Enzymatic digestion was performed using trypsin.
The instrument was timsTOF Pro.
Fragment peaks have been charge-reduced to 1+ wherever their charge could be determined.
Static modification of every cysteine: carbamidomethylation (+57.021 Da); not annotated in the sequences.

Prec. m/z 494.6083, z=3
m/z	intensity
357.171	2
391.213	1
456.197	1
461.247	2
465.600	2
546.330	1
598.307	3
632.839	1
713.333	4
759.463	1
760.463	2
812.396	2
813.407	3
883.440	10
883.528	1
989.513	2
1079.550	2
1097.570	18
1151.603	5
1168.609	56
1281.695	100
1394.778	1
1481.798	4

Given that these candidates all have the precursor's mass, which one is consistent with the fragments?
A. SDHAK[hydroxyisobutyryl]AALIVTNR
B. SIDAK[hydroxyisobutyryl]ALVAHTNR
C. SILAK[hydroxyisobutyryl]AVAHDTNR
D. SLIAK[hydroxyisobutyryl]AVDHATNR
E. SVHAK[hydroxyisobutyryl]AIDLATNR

D
Number of matched b and y ions: 1 for A, 3 for B, 8 for C, 10 for D and 2 for E.

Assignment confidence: 90%
Explained peaks: 357.17 -> y_6²⁺; 461.25 -> y_4; 465.60 -> y_12³⁺; 598.31 -> y_5; 632.84 -> y_11-NH3²⁺; 713.33 -> y_6; 812.40 -> y_7; 883.44 -> y_8; 1097.57 -> y_9; 1168.61 -> y_10; 1281.70 -> y_11; 1394.78 -> y_12